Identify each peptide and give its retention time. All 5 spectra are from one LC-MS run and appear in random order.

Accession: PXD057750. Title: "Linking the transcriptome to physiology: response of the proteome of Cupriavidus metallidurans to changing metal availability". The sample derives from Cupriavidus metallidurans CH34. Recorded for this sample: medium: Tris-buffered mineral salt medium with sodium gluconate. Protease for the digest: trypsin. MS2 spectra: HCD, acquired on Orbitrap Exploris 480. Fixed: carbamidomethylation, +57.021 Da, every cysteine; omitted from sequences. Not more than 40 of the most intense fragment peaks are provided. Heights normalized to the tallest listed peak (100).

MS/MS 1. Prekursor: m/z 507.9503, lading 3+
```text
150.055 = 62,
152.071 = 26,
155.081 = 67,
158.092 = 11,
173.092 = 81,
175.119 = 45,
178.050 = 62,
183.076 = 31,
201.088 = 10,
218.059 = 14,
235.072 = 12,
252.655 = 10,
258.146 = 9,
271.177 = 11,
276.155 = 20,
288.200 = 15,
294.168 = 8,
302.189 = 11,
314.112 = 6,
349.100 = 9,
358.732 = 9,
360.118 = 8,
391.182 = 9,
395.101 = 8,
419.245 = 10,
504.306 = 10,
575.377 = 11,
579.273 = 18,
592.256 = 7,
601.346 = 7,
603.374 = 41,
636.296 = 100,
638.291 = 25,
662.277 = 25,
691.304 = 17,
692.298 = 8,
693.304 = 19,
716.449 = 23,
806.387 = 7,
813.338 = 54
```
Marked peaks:
mz,ion
276.155,y2 +EK
391.182,y3 +N[Deamidated]
592.256,y5 +SN
693.304,y6 +T
806.387,y7 +I
294.168,b2 +HR
504.306,b4 +PL
252.655,b4^2
603.374,b5 +V
302.189,b5^2
716.449,b6 +I
358.732,b6^2
258.146,y2-H2O
575.377,a5
Assignment: HRPLVIITSNN[Deamidated]EK
Match confidence: 0.95
tR = 37.9 min

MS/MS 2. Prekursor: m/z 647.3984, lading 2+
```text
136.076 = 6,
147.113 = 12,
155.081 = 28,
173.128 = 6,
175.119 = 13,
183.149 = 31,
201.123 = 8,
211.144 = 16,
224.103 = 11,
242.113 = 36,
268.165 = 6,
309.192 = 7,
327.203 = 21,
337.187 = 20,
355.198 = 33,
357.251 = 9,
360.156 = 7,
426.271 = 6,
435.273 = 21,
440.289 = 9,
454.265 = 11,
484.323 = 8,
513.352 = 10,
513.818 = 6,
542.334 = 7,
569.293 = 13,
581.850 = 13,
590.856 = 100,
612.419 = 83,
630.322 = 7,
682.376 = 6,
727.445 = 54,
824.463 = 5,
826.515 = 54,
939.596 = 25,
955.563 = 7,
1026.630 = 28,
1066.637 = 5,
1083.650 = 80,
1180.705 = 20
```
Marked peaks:
mz,ion
147.113,y1 +K
357.251,y3 +PI
513.352,y4 +R
612.419,y5 +V
727.445,y6 +D
826.515,y7 +V
939.596,y8 +L
1026.630,y9 +S
513.818,y9^2
1083.650,y10 +G
542.334,y10^2
1180.705,y11 +P
590.856,y11^2
211.144,b2 +LP
268.165,b3 +G
355.198,b4 +S
682.376,b7 +LVD
581.850,y11-H2O^2
337.187,b4-H2O
183.149,a2
327.203,a4
155.081,PG internal
173.128,SL-CO internal
201.123,SL internal
224.103,PGS-H2O internal
242.113,PGS internal
454.265,PGSLV internal
569.293,PGSLVD internal
Assignment: LPGSLVDVRPIK
Match confidence: 0.99
tR = 103.3 min

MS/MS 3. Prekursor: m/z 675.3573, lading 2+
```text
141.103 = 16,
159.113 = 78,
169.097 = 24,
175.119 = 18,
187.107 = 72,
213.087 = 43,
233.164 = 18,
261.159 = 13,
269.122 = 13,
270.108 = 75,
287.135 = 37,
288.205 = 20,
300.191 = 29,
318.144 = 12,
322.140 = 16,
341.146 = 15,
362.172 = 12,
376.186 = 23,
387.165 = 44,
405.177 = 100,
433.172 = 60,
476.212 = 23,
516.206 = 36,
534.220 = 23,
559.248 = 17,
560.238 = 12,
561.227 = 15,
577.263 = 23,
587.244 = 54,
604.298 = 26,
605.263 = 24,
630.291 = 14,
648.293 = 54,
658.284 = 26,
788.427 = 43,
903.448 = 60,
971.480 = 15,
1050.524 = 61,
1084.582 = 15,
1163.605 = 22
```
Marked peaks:
mz,ion
175.119,y1 +R
604.298,y5
788.427,y7 +LA
903.448,y8 +D
1050.524,y9 +F
1163.605,y10 +L
187.107,b2 +SV
300.191,b3 +L
169.097,b2-H2O
159.113,a2
376.186,LFD internal
Assignment: SVLFDLASEVNR
Match confidence: 0.99
tR = 107.2 min

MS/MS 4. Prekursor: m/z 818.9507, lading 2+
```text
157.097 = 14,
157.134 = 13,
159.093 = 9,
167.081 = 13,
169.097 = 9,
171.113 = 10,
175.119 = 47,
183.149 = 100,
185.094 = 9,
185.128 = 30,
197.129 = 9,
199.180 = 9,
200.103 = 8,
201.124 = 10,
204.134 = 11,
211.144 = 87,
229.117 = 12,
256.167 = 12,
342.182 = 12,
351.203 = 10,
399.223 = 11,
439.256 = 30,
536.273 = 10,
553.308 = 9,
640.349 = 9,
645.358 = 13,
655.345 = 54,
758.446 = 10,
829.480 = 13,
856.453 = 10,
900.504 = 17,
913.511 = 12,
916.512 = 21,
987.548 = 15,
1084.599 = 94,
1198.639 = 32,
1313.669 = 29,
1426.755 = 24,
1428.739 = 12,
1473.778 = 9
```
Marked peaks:
mz,ion
175.119,y1 +R
645.358,y5
758.446,y6 +I
829.480,y7 +A
916.512,y8 +S
987.548,y9 +A
1084.599,y10 +P
1198.639,y11 +N
1313.669,y12 +D
1426.755,y13 +L
211.144,b2 +PL
439.256,b4 +LD
536.273,b5-NH3
183.149,a2
157.134,AI-CO internal
169.097,PA internal
185.128,AI internal
201.124,LD-CO internal
229.117,LD internal
Assignment: PLLDNPASAILEIDR
Match confidence: 0.99
tR = 131.5 min

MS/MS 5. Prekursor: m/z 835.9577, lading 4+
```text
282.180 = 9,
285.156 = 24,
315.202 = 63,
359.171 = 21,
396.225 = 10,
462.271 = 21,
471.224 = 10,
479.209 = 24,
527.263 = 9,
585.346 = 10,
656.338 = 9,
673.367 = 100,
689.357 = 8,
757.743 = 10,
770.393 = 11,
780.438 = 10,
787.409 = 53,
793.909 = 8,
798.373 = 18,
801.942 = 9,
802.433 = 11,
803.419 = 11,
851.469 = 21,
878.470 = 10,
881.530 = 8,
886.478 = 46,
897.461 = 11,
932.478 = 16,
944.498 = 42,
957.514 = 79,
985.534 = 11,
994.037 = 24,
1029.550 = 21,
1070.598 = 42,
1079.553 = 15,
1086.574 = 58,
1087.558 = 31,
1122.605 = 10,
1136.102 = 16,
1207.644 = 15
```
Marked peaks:
mz,ion
315.202,y3 +PAK
462.271,y4 +F
673.367,y6 +PN
787.409,y7 +N
886.478,y8 +V
957.514,y9 +A
1070.598,y10 +I
585.346,y11^2 +V
479.209,b4
689.357,b6 +PI
932.478,b8 +KD
1079.553,b9 +F
1207.644,b10 +K
801.942,b14^2
851.469,b15^2 +V
944.498,b17^2 +AN[Deamidated]
994.037,b18^2 +V
1029.550,b19^2 +A
1086.574,b20^2 +N
1136.102,b21^2 +V
757.743,b21^3
656.338,y6-NH3
770.393,y7-NH3
878.470,b16-NH3^2
985.534,b18-NH3^2
282.180,PIA internal
285.156,ANV internal
359.171,PNF internal
396.225,PIAN internal
527.263,PNFPA internal
Assignment: LSYDPIKDFKPIANVAN[Deamidated]VANVIAVNPNFPAK
Match confidence: 0.90
Could also be: LSYDPIKDFKPIAN[Deamidated]VANVANVIAVNPNFPAK [0.05]
tR = 137.0 min